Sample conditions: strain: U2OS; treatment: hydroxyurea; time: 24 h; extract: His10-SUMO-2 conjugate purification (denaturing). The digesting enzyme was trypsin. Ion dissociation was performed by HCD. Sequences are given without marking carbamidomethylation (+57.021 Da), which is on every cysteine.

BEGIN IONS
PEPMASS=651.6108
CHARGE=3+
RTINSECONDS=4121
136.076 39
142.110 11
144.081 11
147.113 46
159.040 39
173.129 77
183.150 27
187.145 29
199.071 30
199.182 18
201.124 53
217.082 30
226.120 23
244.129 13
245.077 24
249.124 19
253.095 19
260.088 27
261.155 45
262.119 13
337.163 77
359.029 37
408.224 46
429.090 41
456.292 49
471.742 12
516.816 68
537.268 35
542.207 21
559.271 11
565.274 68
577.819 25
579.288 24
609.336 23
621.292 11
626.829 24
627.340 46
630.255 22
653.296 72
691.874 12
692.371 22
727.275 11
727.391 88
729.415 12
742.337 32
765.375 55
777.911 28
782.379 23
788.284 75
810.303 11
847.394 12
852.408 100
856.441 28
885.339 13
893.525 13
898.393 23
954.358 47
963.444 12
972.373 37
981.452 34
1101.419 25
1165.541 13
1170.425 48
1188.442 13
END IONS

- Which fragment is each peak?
  147.113: y(1) +K, 261.155: y(2) +N, 408.224: y(3) +F, 537.268: y(4) +E, 765.375: y(6) +ID, 852.408: y(7) +S, 981.452: y(8) +E, 1165.541: y(10) +PS, 159.040: b(1) +(+43.01)-D, 260.088: b(2) +T, 788.284: b(6), 885.339: b(7) +P, 972.373: b(8) +S, 1101.419: b(9) +E, 1188.442: b(10) +S, 244.129: y(2)-NH3, 963.444: y(8)-H2O, 954.358: b(8)-H2O, 542.207: b(9)-H2O^2, 1170.425: b(10)-H2O

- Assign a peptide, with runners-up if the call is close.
  1. (+43.01)-DTFEHDPSESIDEFNK (99%)

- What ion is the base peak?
  The annotation at m/z 852.408 is y(7), which stands for the last 7 residues (SIDEFNK), charge 1+.

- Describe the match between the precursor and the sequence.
  Against the calculated m/z of 651.6097, the error is +1.7 ppm.

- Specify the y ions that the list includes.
  y1, y2, y3, y4, y6, y7, y8 and y10.

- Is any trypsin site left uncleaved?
  Missed cleavages: none.